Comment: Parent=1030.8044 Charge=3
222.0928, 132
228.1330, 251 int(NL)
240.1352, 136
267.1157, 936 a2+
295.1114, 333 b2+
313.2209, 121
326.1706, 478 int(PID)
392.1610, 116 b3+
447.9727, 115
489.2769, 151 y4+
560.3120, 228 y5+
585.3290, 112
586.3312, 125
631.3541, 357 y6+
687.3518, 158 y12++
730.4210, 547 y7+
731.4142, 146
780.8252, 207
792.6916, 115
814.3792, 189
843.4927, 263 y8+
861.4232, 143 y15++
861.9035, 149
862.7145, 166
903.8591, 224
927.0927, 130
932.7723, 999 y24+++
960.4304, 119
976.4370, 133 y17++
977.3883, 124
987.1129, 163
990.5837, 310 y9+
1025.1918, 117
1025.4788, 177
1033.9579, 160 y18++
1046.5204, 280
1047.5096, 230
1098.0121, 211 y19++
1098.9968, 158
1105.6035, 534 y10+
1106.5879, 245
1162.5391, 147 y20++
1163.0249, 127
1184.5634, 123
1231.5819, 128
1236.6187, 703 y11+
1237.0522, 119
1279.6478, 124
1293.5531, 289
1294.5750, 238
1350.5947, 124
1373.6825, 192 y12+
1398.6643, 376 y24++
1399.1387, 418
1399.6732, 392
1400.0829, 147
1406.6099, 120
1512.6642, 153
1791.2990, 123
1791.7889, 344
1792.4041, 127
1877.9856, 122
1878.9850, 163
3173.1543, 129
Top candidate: MYPIDFEKDDDSNFHMDFIVAASNLR, almost certain, 99%
Elemental formula: C137H200N34O44S2; Calculated monoisotopic mass: 3089.3899 Da; Neutral mass: 3089.391 Da; Order taken from the database: M1-Y2, I4-F6, S12-F14, S23-R26

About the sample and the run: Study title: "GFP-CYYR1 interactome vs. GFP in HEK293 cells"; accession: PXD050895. The sample derives from Homo sapiens. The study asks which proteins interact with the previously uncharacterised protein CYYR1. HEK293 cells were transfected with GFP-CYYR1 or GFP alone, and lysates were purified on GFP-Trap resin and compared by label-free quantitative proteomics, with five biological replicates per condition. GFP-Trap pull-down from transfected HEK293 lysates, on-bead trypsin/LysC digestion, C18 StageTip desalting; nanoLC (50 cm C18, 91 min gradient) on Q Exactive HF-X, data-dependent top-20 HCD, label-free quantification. The digesting enzyme was trypsin. Acquisition: HCD on Q Exactive HF-X.